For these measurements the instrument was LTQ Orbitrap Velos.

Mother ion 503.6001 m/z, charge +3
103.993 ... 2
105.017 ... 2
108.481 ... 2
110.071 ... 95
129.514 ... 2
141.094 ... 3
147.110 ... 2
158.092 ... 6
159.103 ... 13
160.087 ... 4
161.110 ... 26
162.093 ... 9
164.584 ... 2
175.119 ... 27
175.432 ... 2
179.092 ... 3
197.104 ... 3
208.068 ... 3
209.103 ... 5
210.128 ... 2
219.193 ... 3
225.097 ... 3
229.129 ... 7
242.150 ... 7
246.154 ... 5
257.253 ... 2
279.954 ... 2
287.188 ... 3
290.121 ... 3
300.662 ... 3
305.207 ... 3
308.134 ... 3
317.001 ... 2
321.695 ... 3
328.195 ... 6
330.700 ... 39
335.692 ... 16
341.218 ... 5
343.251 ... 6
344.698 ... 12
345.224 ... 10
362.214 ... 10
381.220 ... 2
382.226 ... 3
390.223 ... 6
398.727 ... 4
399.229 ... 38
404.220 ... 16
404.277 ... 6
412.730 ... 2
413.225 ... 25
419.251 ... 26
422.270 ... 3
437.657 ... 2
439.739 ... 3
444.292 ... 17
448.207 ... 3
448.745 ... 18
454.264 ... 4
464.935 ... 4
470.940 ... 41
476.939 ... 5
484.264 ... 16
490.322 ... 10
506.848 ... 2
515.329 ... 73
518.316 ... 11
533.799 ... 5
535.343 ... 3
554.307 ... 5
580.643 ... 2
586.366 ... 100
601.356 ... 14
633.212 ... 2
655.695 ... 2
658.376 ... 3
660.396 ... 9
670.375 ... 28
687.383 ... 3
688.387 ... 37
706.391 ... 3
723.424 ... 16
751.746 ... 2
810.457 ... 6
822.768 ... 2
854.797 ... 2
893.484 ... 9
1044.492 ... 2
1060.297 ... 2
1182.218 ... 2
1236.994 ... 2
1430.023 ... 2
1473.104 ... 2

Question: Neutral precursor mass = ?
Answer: 1507.778 Da, obtained as 3 × (m/z − 1.00728).

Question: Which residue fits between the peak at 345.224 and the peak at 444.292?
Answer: Observed 99.068, residue mass 99.068, matched to valine (V).

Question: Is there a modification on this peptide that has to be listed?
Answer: Yes. Mods: an iTRAQ 8-plex tag on the N-terminus and phosphorylation on T4.

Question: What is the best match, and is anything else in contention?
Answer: (itraq8)-GGVT(ph)SHAAVVAR
Reliability: 0.95
Other candidates: n/a

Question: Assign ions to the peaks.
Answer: 110.071 imm H, 158.092 y1-NH3, 175.119 y1, 197.104 internal-SH-CO, 209.103 internal-HA, 225.097 internal-SH, 229.129 y2-NH3, 242.150 internal-AAV, 246.154 y2, 305.207 cleaved tag, 328.195 y3-NH3, 341.218 internal-AAVV, 345.224 y3, 362.214 y7(2+), 413.225 b6-H3PO4(2+), 419.251 b2, 444.292 y4, 448.745 b7-H3PO4(2+), 470.940 p-H3PO4(3+), 484.264 b8-H3PO4(2+), 515.329 y5, 533.799 b9-H3PO4(2+), 586.366 y6, 601.356 b4-H3PO4, 688.387 b5-H3PO4, 706.391 y7-NH3, 723.424 y7, 810.457 y8

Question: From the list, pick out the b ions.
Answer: b2.